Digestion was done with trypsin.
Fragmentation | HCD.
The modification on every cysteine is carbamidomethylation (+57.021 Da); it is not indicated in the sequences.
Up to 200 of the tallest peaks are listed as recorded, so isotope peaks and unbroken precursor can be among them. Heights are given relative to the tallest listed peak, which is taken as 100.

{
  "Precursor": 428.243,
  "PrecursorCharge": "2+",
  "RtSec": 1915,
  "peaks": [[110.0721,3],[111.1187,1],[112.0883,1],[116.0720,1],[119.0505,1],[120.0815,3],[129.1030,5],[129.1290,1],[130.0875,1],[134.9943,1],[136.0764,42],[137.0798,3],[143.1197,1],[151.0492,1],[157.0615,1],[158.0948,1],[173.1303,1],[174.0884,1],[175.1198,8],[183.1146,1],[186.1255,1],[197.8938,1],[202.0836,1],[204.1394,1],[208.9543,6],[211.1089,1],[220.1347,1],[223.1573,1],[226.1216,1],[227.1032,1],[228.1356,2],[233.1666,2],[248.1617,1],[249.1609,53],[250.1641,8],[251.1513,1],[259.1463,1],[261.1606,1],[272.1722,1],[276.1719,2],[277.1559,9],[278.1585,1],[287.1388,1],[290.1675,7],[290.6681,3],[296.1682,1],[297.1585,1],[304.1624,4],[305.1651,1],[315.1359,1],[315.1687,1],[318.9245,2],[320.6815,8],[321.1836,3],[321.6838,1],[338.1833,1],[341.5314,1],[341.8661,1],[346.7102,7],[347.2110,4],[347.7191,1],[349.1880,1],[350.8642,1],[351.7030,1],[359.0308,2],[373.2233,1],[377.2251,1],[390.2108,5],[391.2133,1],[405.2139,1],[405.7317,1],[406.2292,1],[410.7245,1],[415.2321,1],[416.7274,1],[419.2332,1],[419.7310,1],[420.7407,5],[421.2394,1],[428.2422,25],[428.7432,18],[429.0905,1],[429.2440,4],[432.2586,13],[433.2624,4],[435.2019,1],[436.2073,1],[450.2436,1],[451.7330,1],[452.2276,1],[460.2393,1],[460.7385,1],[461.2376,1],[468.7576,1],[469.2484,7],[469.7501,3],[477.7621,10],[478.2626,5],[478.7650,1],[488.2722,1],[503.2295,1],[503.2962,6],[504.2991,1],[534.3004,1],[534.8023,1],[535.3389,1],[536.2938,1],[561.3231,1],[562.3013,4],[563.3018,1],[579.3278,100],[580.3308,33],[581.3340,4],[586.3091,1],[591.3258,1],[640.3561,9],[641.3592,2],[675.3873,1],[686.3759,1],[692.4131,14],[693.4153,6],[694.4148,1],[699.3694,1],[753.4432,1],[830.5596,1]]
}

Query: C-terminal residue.
It is arginine (R).

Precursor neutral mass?
The calculation (m/z − 1.00728) × 2 returns 854.471 Da.

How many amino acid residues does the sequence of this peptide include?
Its length is 6 residues.

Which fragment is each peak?
579.3278 y4
249.1609 a2
136.0764 imm(Y)
580.3308 y4 13C
428.2422 prec^2
428.7432 prec^2 13C
692.4131 y5
432.2586 y3
277.1559 b2
175.1198 y1
250.1641 a2 13C
346.7102 y5^2
290.1675 y4^2
693.4153 y5 13C
304.1624 y2
433.2624 y3 13C
562.3013 y4-NH3
347.2110 y5^2 13C
429.2440 prec^2 13C2
581.3340 y4 13C2
137.0798 imm(Y) 13C
120.0815 imm(F)
290.6681 y4^2 13C
276.1719 FK internal
233.1666 IF-CO internal
563.3018 y4-NH3 13C
278.1585 b2 13C
419.7310 prec-NH3^2
561.3231 y4-H2O
405.2139 FKE internal
287.1388 y2-NH3
415.2321 y3-NH3
694.4148 y5 13C2
305.1651 y2 13C
675.3873 y5-NH3
112.0883 imm(R-NH3)
419.2332 prec-H2O^2
259.1463 b2-H2O
158.0948 y1-NH3
261.1606 IF internal

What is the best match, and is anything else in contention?
YIFKER
Estimated confidence: 98%

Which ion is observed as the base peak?
Ion y4 is the peak at m/z 579.3278: the last 4 residues (FKER), charge 1+.